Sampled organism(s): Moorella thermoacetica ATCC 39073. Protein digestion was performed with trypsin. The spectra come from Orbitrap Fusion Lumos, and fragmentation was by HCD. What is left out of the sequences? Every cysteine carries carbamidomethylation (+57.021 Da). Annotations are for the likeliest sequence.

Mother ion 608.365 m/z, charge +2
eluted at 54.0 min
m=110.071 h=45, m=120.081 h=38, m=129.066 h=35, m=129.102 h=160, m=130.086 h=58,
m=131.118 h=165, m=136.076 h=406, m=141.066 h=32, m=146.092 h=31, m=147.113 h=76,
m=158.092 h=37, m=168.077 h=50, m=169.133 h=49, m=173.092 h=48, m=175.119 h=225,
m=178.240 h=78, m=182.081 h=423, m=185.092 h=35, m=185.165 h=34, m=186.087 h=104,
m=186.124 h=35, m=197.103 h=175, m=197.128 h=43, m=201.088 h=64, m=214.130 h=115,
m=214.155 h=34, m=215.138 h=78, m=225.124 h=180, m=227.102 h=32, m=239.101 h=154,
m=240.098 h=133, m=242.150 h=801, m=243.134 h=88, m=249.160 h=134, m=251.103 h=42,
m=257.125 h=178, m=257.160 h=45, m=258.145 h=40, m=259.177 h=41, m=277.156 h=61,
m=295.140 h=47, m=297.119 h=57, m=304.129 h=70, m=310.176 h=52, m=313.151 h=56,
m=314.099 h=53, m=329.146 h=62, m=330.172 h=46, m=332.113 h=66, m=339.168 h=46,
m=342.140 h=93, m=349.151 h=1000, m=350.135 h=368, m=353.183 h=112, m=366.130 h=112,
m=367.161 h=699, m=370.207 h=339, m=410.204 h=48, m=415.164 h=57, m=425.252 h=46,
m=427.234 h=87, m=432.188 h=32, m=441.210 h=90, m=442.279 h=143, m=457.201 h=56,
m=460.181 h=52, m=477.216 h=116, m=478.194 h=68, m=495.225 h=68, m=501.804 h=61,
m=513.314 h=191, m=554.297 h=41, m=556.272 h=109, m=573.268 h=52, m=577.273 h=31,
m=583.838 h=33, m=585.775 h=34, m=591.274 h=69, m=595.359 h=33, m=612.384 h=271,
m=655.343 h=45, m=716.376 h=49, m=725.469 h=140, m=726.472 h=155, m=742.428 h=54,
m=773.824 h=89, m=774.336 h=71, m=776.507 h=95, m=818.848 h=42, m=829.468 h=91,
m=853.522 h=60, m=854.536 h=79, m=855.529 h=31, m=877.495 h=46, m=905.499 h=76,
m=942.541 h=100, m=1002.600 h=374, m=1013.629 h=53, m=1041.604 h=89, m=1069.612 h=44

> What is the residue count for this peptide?
It contains 10 residues.

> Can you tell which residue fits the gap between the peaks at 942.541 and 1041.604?
The match is valine (V): gap 99.063, residue mass 99.068.

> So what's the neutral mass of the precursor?
1214.715 Da, found by subtracting 1.00728 from the m/z and multiplying the difference by 2.

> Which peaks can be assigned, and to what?
175.119 y1 | 776.507 y6 | 1002.600 y8 | 501.804 y8++ | 214.130 b2 | 716.376 b6 | 829.468 b7 | 942.541 b8 | 1041.604 b9 | 158.092 y1-NH3 | 257.160 y2-NH3 | 197.103 b2-NH3 | 136.076 Imm-Y

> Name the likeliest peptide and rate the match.
GRPEYLILVR (confident)

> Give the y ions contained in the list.
y1, y6 and y8.

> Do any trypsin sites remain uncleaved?
Missed sites: 0.

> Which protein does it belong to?
Indole-3-glycerol phosphate synthase (trpC, Q2RIT7), residues 97 to 106.